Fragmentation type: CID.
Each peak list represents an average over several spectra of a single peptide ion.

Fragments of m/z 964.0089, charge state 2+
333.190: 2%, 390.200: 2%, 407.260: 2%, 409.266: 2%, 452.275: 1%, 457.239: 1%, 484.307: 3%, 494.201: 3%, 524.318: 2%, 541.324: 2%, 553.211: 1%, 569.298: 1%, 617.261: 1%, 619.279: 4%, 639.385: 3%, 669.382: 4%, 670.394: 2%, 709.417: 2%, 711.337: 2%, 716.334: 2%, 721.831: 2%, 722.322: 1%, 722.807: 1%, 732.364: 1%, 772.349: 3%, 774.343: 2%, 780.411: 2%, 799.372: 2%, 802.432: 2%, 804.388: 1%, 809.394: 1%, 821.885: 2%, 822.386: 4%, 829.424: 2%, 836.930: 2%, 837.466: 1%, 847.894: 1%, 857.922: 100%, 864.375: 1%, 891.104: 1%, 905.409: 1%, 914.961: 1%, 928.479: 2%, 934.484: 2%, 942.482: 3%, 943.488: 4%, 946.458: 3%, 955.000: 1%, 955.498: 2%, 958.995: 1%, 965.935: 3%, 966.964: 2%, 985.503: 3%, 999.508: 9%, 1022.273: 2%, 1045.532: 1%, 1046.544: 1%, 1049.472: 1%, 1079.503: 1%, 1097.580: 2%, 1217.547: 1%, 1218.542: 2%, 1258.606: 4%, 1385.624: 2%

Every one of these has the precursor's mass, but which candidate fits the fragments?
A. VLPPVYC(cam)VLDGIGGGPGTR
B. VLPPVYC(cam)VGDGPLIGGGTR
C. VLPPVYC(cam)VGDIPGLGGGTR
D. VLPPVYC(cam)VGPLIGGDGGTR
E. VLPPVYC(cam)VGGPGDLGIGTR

Answer D: VLPPVYC(cam)VGPLIGGDGGTR.

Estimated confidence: 0.99
Matched peaks:
mz,ion
857.922,y17²⁺
999.508,y11
619.279,y7
669.382,b6
1258.606,y13
985.503,b9
942.482,y10
390.200,y4
955.498,prec-NH3²⁺
829.424,b7
716.334,internal PPVYC(cam)V
670.394,b6 M+1
928.479,b8
711.337,y14²⁺
333.190,y3
407.260,b4
457.239,internal PPVY
617.261,internal PPVYC(cam)
732.364,y8
955.000,prec-H2O²⁺
809.394,y16²⁺